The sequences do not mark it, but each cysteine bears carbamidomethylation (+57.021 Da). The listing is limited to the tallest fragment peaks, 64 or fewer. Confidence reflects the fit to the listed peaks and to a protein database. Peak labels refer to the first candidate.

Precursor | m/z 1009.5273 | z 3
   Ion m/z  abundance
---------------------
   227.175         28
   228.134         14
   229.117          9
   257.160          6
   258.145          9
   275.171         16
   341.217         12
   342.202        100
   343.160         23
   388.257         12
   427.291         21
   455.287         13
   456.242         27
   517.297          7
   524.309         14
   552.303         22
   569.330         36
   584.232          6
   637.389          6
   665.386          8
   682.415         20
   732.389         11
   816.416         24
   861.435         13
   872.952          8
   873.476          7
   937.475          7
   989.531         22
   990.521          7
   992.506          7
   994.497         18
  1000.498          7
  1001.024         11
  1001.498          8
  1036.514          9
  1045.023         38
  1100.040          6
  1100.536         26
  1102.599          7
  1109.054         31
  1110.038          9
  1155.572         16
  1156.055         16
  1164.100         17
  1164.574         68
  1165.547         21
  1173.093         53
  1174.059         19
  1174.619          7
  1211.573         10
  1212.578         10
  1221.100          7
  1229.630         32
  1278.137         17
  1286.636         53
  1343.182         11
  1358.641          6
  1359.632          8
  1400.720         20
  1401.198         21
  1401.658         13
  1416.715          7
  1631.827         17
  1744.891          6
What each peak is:
  275.171 y2
  388.257 y3
  517.297 y4
  732.389 y6
  861.435 y7
  989.531 y8
  1102.599 y9
  1416.715 y12
  1631.827 y14
  816.416 y14²⁺
  1744.891 y15
  872.952 y15²⁺
  937.475 y16²⁺
  994.497 y17²⁺
  1045.023 y18²⁺
  1109.054 y19²⁺
  1173.093 y20²⁺
  1229.630 y21²⁺
  1286.636 y22²⁺
  1343.182 y23²⁺
  1400.720 y24²⁺
  227.175 b2
  342.202 b3
  455.287 b4
  569.330 b5
  682.415 b6
  257.160 y2-H2O
  258.145 y2-NH3
  1036.514 y18-NH3²⁺
  1100.040 y19-H2O²⁺
  1100.536 y19-NH3²⁺
  1164.574 y20-NH3²⁺
  1221.100 y21-NH3²⁺
  1278.137 y22-NH3²⁺
  552.303 b5-NH3
  665.386 b6-NH3
  427.291 a4
  228.134 int IN
  229.117 int LD
  341.217 int INI
  343.160 int DIN
  456.242 int LDIN
Best match: LLDINIQQTNEISQNEAIKENTEIQK
Probability: 99%
Mods: none
Explained intensity: 78%
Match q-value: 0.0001
Protein match: Signal recognition particle subunit SRP68 (PSYICH_LOCUS7921, A0A9P0CZQ6)
Order not shown by the fragments: S13-Q14, N15-A17, N21-T22, Q25-K26

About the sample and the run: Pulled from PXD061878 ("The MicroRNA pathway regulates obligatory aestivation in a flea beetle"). The sample originates from Psylliodes chrysocephalus. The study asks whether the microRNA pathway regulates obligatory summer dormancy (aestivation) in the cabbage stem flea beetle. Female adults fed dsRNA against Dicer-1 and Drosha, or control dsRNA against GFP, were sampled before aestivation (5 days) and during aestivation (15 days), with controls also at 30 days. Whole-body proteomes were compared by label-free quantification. Sample details: material: whole body, adult females (pool of 4). For digestion, trypsin was used. How were the spectra acquired? On Q Exactive, using HCD.